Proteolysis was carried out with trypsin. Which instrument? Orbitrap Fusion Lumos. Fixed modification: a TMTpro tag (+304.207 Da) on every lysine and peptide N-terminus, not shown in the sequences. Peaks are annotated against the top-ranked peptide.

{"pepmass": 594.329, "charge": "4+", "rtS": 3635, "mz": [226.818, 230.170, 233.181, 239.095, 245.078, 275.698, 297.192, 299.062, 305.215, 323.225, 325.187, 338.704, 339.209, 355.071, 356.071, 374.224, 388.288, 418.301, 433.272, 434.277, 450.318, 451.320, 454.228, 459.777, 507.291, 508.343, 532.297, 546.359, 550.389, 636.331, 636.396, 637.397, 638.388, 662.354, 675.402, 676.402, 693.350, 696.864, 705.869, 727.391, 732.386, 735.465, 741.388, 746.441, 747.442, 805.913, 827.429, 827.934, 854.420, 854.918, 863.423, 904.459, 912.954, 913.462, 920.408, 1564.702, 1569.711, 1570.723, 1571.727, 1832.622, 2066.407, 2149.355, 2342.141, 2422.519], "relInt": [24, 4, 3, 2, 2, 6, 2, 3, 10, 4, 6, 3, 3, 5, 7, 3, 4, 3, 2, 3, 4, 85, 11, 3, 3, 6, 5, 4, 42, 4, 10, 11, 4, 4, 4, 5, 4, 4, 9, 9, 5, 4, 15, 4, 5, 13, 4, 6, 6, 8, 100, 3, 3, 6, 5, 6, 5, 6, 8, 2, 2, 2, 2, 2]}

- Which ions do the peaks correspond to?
  y1 at 451.320, y2 at 550.389, y2++ at 275.698, b1 at 507.291, b2 at 636.331, b3 at 693.350, b6++ at 532.297, b8++ at 662.354, b9++ at 705.869, b10++ at 741.388, b11++ at 805.913, b12++ at 863.423, b13++ at 912.954, b9-H2O++ at 696.864, b10-H2O++ at 732.386, b12-H2O++ at 854.420, b12-NH3++ at 854.918, internal ED at 245.078, cleaved tag at 305.215, b13++ iso1 at 913.462

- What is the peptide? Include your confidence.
  W(+15.99)EGITRPYSAEDVVK
Assignment confidence: 0.90
Next best: none

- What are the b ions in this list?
  b1, b2, b3, b6, b8, b9, b10, b11, b12 and b13.

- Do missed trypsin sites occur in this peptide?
  There are none.

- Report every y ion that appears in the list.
  y1 and y2.

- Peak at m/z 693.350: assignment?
  That's b3 at m/z 693.350, in other words the first 3 residues (WEG), charge 1+.